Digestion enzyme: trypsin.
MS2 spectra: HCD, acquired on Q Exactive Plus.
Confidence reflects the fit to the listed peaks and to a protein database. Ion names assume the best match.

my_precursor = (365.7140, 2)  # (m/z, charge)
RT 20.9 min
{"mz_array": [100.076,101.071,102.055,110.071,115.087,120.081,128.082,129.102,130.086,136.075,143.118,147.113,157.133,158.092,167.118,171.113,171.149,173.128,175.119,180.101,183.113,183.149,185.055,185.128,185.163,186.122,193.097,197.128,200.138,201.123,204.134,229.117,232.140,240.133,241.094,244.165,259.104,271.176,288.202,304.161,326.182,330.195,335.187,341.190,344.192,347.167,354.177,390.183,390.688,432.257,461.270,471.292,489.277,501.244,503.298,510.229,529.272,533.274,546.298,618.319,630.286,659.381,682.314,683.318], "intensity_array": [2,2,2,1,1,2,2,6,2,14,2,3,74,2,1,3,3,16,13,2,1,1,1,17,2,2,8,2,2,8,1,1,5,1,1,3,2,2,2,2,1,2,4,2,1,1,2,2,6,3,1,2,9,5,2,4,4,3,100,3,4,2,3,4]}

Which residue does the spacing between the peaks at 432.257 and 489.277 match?
The gap is 57.020, which matches glycine (G), residue mass 57.021.

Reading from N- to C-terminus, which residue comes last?
Arginine (R).

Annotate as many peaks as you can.
y6 (546.298); a2 (157.133); b2 (185.128); int. SI-CO (173.128); y1 (175.119); y5 (489.277); int. SI (201.123); y6-NH3 (529.272); y4 (432.257); int. LG (171.113); y2-NH3 (271.176); y7 (659.381); int. LG-CO (143.118); y1-NH3 (158.092); y7(2+) (330.195); int. GGGS (259.104); y2 (288.202); b2-H2O (167.118); int. SI-H2O (183.113)

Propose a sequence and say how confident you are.
ALGGGSIR
Probability: 0.99
Next best: none found